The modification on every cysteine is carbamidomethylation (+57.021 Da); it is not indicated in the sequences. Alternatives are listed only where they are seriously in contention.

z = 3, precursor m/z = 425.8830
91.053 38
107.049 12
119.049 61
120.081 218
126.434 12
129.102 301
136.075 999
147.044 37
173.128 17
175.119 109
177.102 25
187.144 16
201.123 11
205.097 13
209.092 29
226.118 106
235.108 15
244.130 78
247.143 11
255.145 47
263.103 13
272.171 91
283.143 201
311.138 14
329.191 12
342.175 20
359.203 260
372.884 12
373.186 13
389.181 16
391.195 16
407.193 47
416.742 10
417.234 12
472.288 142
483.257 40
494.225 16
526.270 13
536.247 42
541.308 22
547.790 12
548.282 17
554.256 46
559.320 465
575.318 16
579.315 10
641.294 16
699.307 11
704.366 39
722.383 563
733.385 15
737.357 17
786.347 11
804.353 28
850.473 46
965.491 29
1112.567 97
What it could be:
- YFDKYSISPR	0.99
Formula: C60H86N14O17 | Calculated monoisotopic mass: 1274.6295 Da | Mass error: -1.9 ppm | Explained intensity: 83% | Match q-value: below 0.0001 | Order not shown by the fragments: none
Peak identities: {"F immonium": 120.081, "Y immonium": 136.075, "int SI-CO": 173.128, "y1": 175.119, "int SI": 201.123, "int FD-CO": 235.108, "int DK": 244.130, "y2-NH3": 255.145, "int FD": 263.103, "y2": 272.171, "a2": 283.143, "b2": 311.138, "y3-NH3": 342.175, "y3": 359.203, "int FDK": 391.195, "int DKY": 407.193, "y7-H2O++": 416.742, "y7-NH3++": 417.234, "y4": 472.288, "y8++": 483.257, "b8-NH3++": 494.225, "b4-H2O": 536.247, "y5-H2O": 541.308, "y9-H2O++": 547.790, "y9-NH3++": 548.282, "b4": 554.256, "y5": 559.320, "b5-H2O": 699.307, "y6-H2O": 704.366, "y6": 722.383, "b6-H2O": 786.347, "b6": 804.353, "y7": 850.473, "y8": 965.491, "y9": 1112.567}

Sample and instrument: The sample originates from Sordaria macrospora. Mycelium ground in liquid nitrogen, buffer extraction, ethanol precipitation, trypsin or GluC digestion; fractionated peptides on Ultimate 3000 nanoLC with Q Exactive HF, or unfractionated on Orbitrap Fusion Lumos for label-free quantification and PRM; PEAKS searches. Experimental condition: strain: R19027 (wild type); genotype: wild type; genome: PRJNA391581; material: mycelium; time: 7 days; medium: BMM liquid medium; method: trypsin digestion, pH 8. Enzyme used for proteolysis: trypsin.